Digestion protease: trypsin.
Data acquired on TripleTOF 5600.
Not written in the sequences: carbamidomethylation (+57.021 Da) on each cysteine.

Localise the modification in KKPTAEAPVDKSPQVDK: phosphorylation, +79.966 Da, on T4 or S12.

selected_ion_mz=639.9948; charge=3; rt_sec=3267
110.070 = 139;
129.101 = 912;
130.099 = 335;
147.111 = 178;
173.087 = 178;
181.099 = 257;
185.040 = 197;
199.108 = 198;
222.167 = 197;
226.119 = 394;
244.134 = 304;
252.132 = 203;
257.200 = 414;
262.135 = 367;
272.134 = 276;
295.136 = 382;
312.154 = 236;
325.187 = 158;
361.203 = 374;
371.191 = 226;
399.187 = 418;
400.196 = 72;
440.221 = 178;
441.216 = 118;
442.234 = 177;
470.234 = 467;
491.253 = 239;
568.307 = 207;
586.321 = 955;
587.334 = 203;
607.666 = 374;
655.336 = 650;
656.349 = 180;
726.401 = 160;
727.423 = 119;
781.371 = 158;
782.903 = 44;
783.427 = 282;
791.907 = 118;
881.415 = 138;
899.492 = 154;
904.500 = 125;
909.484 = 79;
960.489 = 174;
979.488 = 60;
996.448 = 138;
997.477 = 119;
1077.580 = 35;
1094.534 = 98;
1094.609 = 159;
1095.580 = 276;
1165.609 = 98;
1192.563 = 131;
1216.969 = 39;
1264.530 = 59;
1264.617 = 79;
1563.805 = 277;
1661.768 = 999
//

b7 at 726.401, y7 at 881.415 and y8 at 996.448: consistent with S12, not with T4. The location is S12: KKPTAEAPVDKS[Phospho]PQVDK.

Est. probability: 0.99
Identified fragments: 1661.768 y15 | 586.321 y5 | 129.101 b2^2+ | 655.336 y6-H3PO4 | 399.187 int(PTAE) | 257.200 b2 | 226.119 int(PQ) | 361.203 y3 | 262.135 y2 | 783.427 y7-H3PO4 | 1563.805 y15-H3PO4 | 312.154 int(PVD) | 568.307 y5-H2O | 199.108 int(PT) | 147.111 y1 | 726.401 b7 | 325.187 int(PQV) | 881.415 y7 | 996.448 y8 | 1192.563 y10 | 441.216 y7^2+ | 1165.609 y11-H3PO4